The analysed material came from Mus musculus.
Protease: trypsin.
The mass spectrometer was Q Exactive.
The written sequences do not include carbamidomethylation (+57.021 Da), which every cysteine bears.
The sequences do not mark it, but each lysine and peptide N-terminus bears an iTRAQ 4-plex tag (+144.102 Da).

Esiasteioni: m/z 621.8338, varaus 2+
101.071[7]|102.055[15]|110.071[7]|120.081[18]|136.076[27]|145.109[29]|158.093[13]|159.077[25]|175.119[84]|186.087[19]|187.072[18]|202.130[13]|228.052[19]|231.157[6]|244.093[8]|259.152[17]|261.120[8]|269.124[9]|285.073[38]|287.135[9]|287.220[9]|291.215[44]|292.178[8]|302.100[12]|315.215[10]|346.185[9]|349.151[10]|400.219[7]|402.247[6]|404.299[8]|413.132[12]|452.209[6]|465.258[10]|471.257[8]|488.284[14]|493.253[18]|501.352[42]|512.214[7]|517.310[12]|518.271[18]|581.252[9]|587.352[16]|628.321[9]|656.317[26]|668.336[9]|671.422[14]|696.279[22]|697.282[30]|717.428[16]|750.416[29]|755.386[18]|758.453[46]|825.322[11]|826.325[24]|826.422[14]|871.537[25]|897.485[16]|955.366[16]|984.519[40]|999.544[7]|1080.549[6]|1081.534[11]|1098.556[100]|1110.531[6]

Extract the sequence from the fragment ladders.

The precursor m/z of 621.8338 at charge 2+ translates to a neutral mass of 1241.653 Da.

Series: y; read from: C-terminus; start: water plus a proton (19.018):
y1 175.119: +156.101 = R
y? 488.284: +313.165 = a gap (residues unknown)
y? 587.352: +99.068 = V
y? 750.416: +163.064 = Y
y? 897.485: +147.069 = F
y? 984.519: +87.034 = S
What is left from the last y ion to MH+: 258.14 = N with the terminal +144.10

b series read N-terminus first; origin at a proton (1.007):
b1 259.152: +258.145 = N with the terminal +144.10
b2 346.185: +87.033 = S
b3 493.253: +147.068 = F
b4 656.317: +163.064 = Y
b5 755.386: +99.069 = V
b6 826.422: +71.036 = A
Going from the last b ion to the whole peptide (MH+ minus water): 398.23 = a gap (residues unknown)

The complement of y 175.119 lies 242.13 from b 826.422: possibly E + L/I (order not shown)

The steps fix NSFYVA(242.13 Da)R, where a mass stands for residues that they leave open.

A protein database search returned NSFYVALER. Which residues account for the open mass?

242.13 Da is LE, whose residues add up to 242.127.
Peptide mass: 1241.653 Da (calculated).

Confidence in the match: high
Peak annotations:
Imm-E: 102.055
Imm-F: 120.081
Imm-Y: 136.076
whole tag: 145.109
y1-NH3: 158.093
y1: 175.119
a1: 231.157
b1: 259.152
y2-NH3: 287.135
b2: 346.185
y3-NH3: 400.219
a3: 465.258
y4-NH3: 471.257
y4: 488.284
b3: 493.253
y5: 587.352
a4: 628.321
b4: 656.317
y6: 750.416
b5: 755.386
b6: 826.422
y7: 897.485
y8: 984.519